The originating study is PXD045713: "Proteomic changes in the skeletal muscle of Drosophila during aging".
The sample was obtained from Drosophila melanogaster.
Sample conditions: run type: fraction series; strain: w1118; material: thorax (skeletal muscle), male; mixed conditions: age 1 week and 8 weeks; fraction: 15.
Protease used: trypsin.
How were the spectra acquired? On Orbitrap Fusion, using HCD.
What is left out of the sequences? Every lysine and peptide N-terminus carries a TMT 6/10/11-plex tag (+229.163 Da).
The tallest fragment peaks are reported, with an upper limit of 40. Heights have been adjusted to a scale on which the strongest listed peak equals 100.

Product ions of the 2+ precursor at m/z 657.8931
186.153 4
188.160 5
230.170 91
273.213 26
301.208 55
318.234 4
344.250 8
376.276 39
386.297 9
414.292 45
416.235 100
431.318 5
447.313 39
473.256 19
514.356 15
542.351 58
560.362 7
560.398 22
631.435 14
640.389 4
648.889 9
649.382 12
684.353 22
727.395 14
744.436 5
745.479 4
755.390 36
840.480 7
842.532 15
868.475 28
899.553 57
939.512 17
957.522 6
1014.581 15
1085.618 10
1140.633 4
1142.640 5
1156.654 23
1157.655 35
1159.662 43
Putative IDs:
1. ADGPNALAK, probability 0.99
Calculated mass: 1313.7709 Da | Error: +0.6 ppm | Backbone bonds with an ion: 8 of 8 | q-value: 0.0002 | Measured neutral mass: 1313.772 Da | Residues whose order the peaks leave open: none
Fragment matches:
tag ion	230.17
a1	273.21
b1	301.21
y1	376.28
b2	416.24
y2	447.31
b3	473.26
y3	560.40
y4	631.44
prec-H2O^2	648.89
prec-NH3^2	649.38
b5	684.35
a6	727.40
y5	745.48
b6	755.39
a7	840.48
y6	842.53
b7	868.48
y7	899.55
b8	939.51
y8	1014.58